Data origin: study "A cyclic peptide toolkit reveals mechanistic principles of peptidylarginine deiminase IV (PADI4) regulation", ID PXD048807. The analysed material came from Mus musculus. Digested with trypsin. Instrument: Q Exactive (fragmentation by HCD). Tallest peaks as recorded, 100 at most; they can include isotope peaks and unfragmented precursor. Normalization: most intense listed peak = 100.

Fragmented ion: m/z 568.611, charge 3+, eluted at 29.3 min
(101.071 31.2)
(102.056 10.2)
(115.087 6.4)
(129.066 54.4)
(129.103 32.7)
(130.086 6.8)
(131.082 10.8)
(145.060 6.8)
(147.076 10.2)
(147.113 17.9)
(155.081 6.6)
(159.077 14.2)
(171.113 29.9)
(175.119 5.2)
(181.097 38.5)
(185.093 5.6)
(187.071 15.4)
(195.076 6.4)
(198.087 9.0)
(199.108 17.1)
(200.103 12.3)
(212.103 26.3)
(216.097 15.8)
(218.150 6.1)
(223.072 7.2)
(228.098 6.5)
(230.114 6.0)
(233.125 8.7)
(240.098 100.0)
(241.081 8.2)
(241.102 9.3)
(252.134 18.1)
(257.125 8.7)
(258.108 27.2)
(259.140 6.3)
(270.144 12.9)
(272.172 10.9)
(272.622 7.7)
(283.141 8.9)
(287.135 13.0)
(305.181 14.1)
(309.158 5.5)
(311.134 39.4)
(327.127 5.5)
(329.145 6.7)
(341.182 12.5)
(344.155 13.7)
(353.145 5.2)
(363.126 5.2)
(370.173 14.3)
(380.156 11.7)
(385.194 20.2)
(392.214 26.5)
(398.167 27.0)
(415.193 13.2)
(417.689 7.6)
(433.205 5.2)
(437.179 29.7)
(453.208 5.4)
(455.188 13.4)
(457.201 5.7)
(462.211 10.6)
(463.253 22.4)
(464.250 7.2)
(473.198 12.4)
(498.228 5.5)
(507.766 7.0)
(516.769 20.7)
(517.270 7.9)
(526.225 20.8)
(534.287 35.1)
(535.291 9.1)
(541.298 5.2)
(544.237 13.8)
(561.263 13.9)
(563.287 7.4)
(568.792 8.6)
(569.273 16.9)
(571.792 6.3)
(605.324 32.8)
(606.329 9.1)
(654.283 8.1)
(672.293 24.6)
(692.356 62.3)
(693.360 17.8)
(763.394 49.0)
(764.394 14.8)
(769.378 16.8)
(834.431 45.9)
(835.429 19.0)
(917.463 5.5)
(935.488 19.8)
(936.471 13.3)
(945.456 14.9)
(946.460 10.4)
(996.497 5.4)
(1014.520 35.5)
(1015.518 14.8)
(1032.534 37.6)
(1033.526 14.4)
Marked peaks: y1 147.11, y2 218.15, y3 305.18, y4 392.21, y5 463.25, y6 534.29, y7 605.32, y8 692.36, y9 763.39, y10 834.43, y12 1032.53, y12++ 516.77, b2 258.11, b3 329.15, b5 473.20, b6 544.24, b7 672.29, y1-H2O 129.10, y1-NH3 130.09, y11-H2O 917.46, y12-H2O 1014.52, y12-H2O++ 507.77, y13-H2O++ 571.79, b2-H2O 240.10, b2-NH3 241.08, b3-H2O 311.13, b4-H2O 398.17, b5-H2O 455.19, b6-H2O 526.23, b7-H2O 654.28, a1 102.06, a2 230.11, int GA 129.07, int AS-CO 131.08, int SG 145.06, int AS 159.08, int PT-CO 171.11, int PT-H2O 181.10, int ASG-H2O 198.09, int PT 199.11, int QA 200.10, int ASG 216.10, int PTA-H2O 252.13, int GAQ 257.13, int PTA 270.14, int QAS 287.14, int PTAA 341.18, int QASG 344.16, Imm-Q 101.07, b2-H2O isotope 241.10, y12++ isotope 517.27, y6 isotope 535.29, y7 isotope 606.33, y8 isotope 693.36, y9 isotope 764.39, y10 isotope 835.43, y12-H2O isotope 1015.52
Match: EQASGAQPTAASAAASSAK
Assignment confidence: 0.99
Modified residues: none; Monoisotopic mass: 1702.8122 Da; Matched intensity: 73%; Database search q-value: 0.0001; From protein: Protein Jumonji (Jarid2, Q62315); Protein positions: 263-281; Protein's organism: Mus musculus